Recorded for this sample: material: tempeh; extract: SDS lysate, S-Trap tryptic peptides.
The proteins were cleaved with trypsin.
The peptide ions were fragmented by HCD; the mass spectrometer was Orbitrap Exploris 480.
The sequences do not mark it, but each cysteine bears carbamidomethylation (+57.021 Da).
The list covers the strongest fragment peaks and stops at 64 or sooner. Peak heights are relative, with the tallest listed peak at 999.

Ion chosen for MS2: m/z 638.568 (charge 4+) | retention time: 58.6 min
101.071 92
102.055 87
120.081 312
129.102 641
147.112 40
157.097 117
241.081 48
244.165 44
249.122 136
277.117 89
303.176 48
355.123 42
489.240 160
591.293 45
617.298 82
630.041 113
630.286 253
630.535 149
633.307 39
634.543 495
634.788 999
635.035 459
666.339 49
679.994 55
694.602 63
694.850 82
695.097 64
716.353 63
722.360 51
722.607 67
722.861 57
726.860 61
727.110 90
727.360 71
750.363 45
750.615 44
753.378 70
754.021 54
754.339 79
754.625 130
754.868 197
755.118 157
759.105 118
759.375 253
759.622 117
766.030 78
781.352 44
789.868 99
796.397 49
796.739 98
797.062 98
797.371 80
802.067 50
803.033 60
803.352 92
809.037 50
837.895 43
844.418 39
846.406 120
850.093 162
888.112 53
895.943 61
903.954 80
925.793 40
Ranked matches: {"FEEINKVLFSREEGQQQGEQR": "90%"}
Mods: none; Molecular formula: C109H171N33O38; Matched intensity: 20%; Bond coverage: 9 of 20; Precursor neutral mass: 2550.243 Da; Order taken from the database: E3-K6, F9-Q15, G18-E19, Q20-R21
Identified fragments: 101.071 -> imm(Q) | 102.055 -> imm(E) | 120.081 -> imm(F) | 249.122 -> a(2) | 277.117 -> b(2) | 303.176 -> y(2) | 489.240 -> y(4) | 617.298 -> y(5) | 750.363 -> b(19)+++ | 781.352 -> y(13)-NH3++ | 789.868 -> y(13)++ | 802.067 -> y(20)+++ | 837.895 -> y(14)-NH3++ | 846.406 -> y(14)++ | 895.943 -> y(15)++ | 903.954 -> b(15)++